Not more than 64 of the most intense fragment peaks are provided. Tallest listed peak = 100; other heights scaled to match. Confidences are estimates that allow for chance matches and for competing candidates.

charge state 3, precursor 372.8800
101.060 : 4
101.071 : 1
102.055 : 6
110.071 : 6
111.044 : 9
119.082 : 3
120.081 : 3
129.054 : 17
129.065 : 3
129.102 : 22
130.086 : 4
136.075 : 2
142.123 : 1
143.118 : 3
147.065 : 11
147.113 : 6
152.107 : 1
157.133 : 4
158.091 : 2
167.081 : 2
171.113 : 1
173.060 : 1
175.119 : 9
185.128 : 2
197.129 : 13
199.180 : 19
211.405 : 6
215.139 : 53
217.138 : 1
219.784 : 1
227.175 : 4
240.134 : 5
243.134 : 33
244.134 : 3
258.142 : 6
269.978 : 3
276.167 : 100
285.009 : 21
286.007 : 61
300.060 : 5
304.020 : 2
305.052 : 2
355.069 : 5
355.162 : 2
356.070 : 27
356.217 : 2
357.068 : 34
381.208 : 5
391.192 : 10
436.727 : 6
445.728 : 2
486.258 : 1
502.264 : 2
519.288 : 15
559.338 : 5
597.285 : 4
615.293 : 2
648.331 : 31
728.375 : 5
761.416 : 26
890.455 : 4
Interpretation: ILEIEKDTR (0.99)
Modifications: none | Molecular formula: C48H85N13O17 | Calculated monoisotopic mass: 1115.6186 Da | Backbone bonds with an ion: 7 of 8 | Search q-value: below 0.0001
What each peak is:
101.060 : 4 "none"
101.071 : 1 "none"
102.055 : 6 "imm. E"
110.071 : 6 "none"
111.044 : 9 "none"
119.082 : 3 "none"
120.081 : 3 "none"
129.054 : 17 "none"
129.065 : 3 "none"
129.102 : 22 "none"
130.086 : 4 "none"
136.075 : 2 "none"
142.123 : 1 "none"
143.118 : 3 "none"
147.065 : 11 "none"
147.113 : 6 "none"
152.107 : 1 "none"
157.133 : 4 "none"
158.091 : 2 "y1-17"
167.081 : 2 "none"
171.113 : 1 "none"
173.060 : 1 "none"
175.119 : 9 "y1"
185.128 : 2 "none"
197.129 : 13 "none"
199.180 : 19 "a2"
211.405 : 6 "none"
215.139 : 53 "none"
217.138 : 1 "none"
219.784 : 1 "none"
227.175 : 4 "b2"
240.134 : 5 "none"
243.134 : 33 "none"
244.134 : 3 "none"
258.142 : 6 "none"
269.978 : 3 "none"
276.167 : 100 "y2"
285.009 : 21 "none"
286.007 : 61 "none"
300.060 : 5 "none"
304.020 : 2 "none"
305.052 : 2 "none"
355.069 : 5 "none"
355.162 : 2 "none"
356.070 : 27 "none"
356.217 : 2 "b3"
357.068 : 34 "none"
381.208 : 5 "y6^2+"
391.192 : 10 "y3"
436.727 : 6 "y7-18^2+"
445.728 : 2 "y7^2+"
486.258 : 1 "int IEKD"
502.264 : 2 "y4-17"
519.288 : 15 "y4"
559.338 : 5 "none"
597.285 : 4 "none"
615.293 : 2 "none"
648.331 : 31 "y5"
728.375 : 5 "none"
761.416 : 26 "y6"
890.455 : 4 "y7"

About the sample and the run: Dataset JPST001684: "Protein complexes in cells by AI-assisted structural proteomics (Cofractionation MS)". The sample comes from Bacillus subtilis subsp. subtilis str. 168. Sample details: strain: 168. The sample was digested using trypsin. Source instrument: Q Exactive.